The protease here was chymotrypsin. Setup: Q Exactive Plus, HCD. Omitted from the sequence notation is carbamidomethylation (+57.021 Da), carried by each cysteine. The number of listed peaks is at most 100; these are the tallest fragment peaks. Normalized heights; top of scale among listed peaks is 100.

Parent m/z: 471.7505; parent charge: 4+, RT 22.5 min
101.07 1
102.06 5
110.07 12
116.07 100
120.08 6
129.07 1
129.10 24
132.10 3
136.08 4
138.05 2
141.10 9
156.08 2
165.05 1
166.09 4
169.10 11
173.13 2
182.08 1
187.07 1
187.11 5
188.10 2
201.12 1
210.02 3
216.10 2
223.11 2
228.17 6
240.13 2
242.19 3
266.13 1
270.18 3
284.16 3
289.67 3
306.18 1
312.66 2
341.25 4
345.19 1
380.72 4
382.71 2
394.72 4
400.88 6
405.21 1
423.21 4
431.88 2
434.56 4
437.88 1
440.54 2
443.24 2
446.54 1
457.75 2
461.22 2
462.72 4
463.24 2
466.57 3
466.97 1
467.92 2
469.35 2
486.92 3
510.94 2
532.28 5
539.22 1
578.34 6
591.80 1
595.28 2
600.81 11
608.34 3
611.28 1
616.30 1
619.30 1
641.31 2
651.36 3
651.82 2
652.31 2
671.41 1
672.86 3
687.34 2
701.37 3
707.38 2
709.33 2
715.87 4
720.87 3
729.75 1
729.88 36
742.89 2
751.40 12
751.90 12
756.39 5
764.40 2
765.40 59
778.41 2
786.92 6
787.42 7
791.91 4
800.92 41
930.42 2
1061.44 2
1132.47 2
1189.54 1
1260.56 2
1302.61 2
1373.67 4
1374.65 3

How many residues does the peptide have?
A total of 19 residues.

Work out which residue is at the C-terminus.
P = proline.

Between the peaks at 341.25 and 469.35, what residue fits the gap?
The separation is 128.10, consistent with lysine (K) at residue mass 128.09.

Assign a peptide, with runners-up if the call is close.
VKLKSDTRSAEEGGAAPAP (almost certain, 98%)

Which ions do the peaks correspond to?
ion	m/z
y1	116.07
b15++	765.40
b16++	800.92
b14++	729.88
y2-H2O	169.10
b2	228.17
b15-H2O++	756.39
immonium E	102.06
y2	187.11
b3	341.25
b16-H2O++	791.91
b14-H2O++	720.87
b5-NH3++	270.18
b14+++	486.92
b11++	608.34
b12++	672.86
y3	284.16
b13++	701.37
internal KL	242.19
b13+++	467.92
internal AAP	240.13
b4	469.35
internal GA-CO	101.07
internal TRS	345.19
internal EG	187.07
internal GA	129.07
b6	671.41

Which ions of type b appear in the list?
b2, b3, b4, b6, b11, b12, b13, b14, b15 and b16.

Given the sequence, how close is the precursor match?
theoretical_mz=471.7510; error=-1.0 ppm.

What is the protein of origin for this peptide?
Protein unc-13 homolog A (UNC13A, Q9UPW8), residues 1685 to 1703.

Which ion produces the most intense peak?
The m/z 116.07 peak is y1, meaning the last residue (P), charge 1+.